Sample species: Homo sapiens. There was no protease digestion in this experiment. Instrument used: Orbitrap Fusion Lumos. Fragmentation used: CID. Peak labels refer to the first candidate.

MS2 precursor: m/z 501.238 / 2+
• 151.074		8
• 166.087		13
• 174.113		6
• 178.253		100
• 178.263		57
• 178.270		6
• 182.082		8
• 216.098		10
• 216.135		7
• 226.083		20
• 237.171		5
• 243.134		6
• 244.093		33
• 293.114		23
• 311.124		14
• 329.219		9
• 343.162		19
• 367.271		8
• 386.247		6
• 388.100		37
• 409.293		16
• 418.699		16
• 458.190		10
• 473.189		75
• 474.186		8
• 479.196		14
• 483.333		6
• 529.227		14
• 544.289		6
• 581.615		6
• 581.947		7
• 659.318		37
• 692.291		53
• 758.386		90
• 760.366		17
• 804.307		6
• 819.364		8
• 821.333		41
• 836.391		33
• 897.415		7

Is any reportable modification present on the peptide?
No modifications to list.

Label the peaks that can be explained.
ion	m/z
y1	166.087
y5	544.289
y6	659.318
y7	758.386
b2	244.093
b3	343.162
b4	458.190
b8	836.391
b8 2+	418.699
b2-H2O	226.083
b8-NH3	819.364
a2	216.098

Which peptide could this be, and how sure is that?
NEVDVHAAF
ID confidence: near certain, 99%
Looks chimeric with: NDVEAYEY (2+, m/z 501.71): y1 182.082, y2 311.124, y3 474.186, b5 529.227, b6 692.291, b7 821.333